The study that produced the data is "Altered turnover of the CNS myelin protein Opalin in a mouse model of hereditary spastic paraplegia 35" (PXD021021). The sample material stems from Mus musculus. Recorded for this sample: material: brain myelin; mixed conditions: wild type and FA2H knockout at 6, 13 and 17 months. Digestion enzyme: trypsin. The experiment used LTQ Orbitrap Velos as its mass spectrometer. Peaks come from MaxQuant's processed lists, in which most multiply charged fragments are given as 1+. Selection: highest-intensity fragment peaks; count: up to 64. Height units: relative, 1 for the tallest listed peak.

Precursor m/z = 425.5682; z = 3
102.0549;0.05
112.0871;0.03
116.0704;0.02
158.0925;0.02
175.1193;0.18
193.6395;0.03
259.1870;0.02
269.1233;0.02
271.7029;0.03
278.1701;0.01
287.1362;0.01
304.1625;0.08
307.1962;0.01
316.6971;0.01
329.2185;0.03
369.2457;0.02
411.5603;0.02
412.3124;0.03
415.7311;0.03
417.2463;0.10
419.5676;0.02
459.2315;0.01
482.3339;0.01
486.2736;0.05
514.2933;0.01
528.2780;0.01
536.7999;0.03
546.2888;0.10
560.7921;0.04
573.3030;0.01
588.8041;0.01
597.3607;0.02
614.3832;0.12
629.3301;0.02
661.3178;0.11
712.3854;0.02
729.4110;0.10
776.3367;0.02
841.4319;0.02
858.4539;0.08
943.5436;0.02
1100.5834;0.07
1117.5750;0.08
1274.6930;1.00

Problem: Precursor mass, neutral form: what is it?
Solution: The m/z less the proton mass (1.00728), all multiplied by 3, is 1273.683 Da.

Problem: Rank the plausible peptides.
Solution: (tmt)-RIN(deam)DEIER
How sure: high

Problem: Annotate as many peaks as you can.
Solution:
* 102.0549 = imm E
* 112.0871 = imm R-NH3
* 158.0925 = y1-NH3
* 175.1193 = y1
* 193.6395 = b1++
* 287.1362 = y2-NH3
* 304.1625 = y2
* 417.2463 = y3
* 419.5676 = parent-H2O+++
* 482.3339 = b2-NH3
* 486.2736 = b6++
* 528.2780 = y4-H2O
* 546.2888 = y4
* 597.3607 = b3-NH3
* 614.3832 = b3
* 661.3178 = y5
* 712.3854 = b4-NH3
* 729.4110 = b4
* 776.3367 = y6
* 841.4319 = b5-NH3
* 858.4539 = b5
* 1100.5834 = b7
* 1274.6930 = parent

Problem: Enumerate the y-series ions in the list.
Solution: y1, y2, y3, y4, y5 and y6.